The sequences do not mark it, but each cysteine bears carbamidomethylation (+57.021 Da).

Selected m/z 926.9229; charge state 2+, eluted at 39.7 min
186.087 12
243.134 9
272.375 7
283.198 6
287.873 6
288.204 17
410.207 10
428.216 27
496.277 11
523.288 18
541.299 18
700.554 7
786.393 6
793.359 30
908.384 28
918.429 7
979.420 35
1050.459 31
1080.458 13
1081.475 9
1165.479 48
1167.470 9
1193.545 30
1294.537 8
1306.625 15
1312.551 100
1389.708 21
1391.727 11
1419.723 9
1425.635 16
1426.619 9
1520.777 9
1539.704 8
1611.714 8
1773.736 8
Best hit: ELANIFDAADGSDMDIR
Certainty: 0.99
Theoretical neutral mass: 1851.8309 Da
Precursor mass error: +0.2 ppm
Cleavages seen: 9 of 16
Taxon: Ferrimicrobium acidiphilum
What each peak is:
ion	m/z
AN internal	186.09
b2	243.13
y2	288.20
b4-H2O	410.21
b4	428.22
b5-H2O	523.29
b5	541.30
y7	793.36
y8	908.38
y9	979.42
y10	1050.46
y11	1165.48
y12-H2O	1294.54
y12	1312.55
y13	1425.64

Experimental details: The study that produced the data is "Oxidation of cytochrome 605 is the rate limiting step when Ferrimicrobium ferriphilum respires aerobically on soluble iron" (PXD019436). The sample was sourced from Ferrimicrobium acidiphilum DSM 19497. Recorded for this sample: strain: DSM 19497; material: cells. Peptides were produced with trypsin as the protease. Acquired on Orbitrap Fusion with HCD.